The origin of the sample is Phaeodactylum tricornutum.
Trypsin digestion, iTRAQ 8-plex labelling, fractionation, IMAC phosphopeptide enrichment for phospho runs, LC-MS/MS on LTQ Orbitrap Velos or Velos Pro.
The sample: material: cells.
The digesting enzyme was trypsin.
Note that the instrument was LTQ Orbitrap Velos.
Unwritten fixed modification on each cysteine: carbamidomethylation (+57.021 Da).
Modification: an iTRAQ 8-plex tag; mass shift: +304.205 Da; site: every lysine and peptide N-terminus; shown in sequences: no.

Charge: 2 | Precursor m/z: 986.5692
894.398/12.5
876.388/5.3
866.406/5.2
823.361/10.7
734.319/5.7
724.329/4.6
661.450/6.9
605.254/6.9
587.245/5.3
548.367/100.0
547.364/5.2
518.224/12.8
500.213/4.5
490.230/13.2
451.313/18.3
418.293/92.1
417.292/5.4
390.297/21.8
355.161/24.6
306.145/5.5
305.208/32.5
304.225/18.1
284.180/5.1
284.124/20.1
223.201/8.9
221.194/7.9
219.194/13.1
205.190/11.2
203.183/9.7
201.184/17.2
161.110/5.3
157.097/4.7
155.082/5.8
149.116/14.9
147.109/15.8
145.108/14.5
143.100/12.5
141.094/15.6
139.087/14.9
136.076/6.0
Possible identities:
  IPGEAYSFAAIPK: fairly confident, 90%
Formula: C79[13C]14H146N20[15N]2O24; Calculated monoisotopic mass: 1971.1291 Da; Precursor mass error: -2.6 ppm; Backbone bonds with an ion: 4 of 12; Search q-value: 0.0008; Protein match: Protein fucoxanthin chlorophyll a/c protein (PTTT1_LOCUS15975, A0A8J9X5E0); Location: 92-104; Taxon: Phaeodactylum tricornutum; Residues whose order the peaks leave open: P2-A10
Assignments: y2 548.367; b1 418.293; internal PGEA 355.161; a1 390.297; internal PGE 284.124; y1 451.313; internal PGEAY 518.224; internal PGEAYS 605.254; y3 661.450; imm(Y) 136.076; internal SFA 306.145